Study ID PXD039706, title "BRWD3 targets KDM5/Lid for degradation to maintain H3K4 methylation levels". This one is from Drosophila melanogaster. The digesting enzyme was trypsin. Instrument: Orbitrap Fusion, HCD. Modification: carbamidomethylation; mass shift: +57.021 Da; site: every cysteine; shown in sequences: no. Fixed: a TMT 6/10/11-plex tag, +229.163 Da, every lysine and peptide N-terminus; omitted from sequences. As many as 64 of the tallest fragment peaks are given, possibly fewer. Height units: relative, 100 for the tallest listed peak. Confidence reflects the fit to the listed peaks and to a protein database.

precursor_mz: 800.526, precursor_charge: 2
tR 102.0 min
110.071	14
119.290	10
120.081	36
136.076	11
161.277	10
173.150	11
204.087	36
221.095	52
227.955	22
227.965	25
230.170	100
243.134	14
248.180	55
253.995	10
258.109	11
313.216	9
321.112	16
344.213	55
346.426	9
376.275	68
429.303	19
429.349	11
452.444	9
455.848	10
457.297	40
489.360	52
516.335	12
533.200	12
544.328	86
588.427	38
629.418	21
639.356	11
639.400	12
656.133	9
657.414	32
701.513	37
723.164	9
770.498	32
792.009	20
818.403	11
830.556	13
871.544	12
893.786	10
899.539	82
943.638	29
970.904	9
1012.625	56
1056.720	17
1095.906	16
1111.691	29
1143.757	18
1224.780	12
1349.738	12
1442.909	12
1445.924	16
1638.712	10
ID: NLSILELVLK (secure)
Elemental formula: C69[13C]8H136N14[15N]2O19
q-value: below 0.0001
Organism: Drosophila melanogaster
Precursor neutral mass: 1599.037 Da
Order taken from the database: none
Explained peaks: {"376.275": "y_1", "489.360": "y_2", "588.427": "y_3", "701.513": "y_4", "830.556": "y_5", "943.638": "y_6", "1056.720": "y_7", "1143.757": "y_8", "344.213": "b_1", "457.297": "b_2", "544.328": "b_3", "657.414": "b_4", "770.498": "b_5", "899.539": "b_6", "1012.625": "b_7", "1111.691": "b_8", "1224.780": "b_9", "639.400": "b_4-H2O", "429.303": "a_2", "516.335": "a_3", "629.418": "a_4", "871.544": "a_6", "792.009": "prec-NH3 2+", "243.134": "internal LE", "230.170": "cleaved tag"}